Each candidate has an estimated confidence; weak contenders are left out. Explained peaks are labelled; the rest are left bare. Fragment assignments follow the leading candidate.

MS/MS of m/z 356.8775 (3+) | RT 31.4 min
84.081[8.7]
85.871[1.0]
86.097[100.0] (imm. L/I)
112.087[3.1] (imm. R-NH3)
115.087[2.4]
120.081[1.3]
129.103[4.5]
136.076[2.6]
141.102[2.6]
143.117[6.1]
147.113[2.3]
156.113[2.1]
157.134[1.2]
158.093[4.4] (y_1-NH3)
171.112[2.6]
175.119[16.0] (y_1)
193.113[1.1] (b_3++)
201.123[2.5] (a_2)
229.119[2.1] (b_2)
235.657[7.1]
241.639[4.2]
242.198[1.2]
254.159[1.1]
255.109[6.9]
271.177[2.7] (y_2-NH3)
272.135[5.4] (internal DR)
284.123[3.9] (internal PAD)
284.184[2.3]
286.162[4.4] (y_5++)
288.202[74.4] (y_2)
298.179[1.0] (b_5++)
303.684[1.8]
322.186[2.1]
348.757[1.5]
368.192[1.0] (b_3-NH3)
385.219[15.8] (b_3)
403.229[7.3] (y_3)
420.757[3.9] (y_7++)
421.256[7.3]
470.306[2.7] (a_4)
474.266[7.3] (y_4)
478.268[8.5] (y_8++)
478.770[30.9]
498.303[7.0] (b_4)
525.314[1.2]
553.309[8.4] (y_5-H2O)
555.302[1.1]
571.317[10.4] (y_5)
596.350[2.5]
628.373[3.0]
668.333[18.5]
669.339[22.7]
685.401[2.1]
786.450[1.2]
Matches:
1. IDRIPADLR (99%)
Modifications: none | Error: +1.8 ppm | Neutral mass: 1067.611 Da

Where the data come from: In terms of species, the sample is from Burkholderia sp. H5.7(2011). Recorded for this sample: strain: SRS-46; genome: SAMN08567954; material: cells; treatment: uranyl nitrate; dose: 1000 µM uranium; time: 1 day; medium: 4 M medium with 0.04% yeast extract. The digesting enzyme was trypsin. Mass spectrometer: Q Exactive.